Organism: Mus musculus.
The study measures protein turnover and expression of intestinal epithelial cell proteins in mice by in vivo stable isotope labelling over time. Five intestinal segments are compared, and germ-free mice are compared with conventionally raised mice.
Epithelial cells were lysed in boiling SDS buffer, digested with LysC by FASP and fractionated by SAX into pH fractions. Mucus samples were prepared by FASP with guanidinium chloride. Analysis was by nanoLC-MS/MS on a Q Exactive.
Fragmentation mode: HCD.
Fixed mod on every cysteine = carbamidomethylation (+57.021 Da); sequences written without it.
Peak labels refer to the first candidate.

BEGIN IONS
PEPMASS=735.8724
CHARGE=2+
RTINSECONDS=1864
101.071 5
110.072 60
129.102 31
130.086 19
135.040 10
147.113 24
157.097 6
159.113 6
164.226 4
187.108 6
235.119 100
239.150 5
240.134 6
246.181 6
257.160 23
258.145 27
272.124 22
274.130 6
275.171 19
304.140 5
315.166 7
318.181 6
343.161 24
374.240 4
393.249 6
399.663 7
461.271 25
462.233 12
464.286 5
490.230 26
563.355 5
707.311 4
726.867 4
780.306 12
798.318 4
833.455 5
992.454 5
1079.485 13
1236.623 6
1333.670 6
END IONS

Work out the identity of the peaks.
147.113,y1
275.171,y2
374.240,y3
461.271,y4
833.455,y7
1236.623,y11
1333.670,y12
235.119,b2
798.318,b7
399.663,b7²⁺
129.102,y1-H2O
130.086,y1-NH3
257.160,y2-H2O
258.145,y2-NH3
304.140,b3-H2O
780.306,b7-H2O
992.454,b9-H2O
1079.485,b10-H2O
726.867,prec-H2O²⁺
159.113,int VS-CO
187.108,int VS
272.124,int PSS
315.166,int SVQ
101.071,imm Q
110.072,imm H

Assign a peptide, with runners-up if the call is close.
1. HPSSTQCLVSVQK: 0.99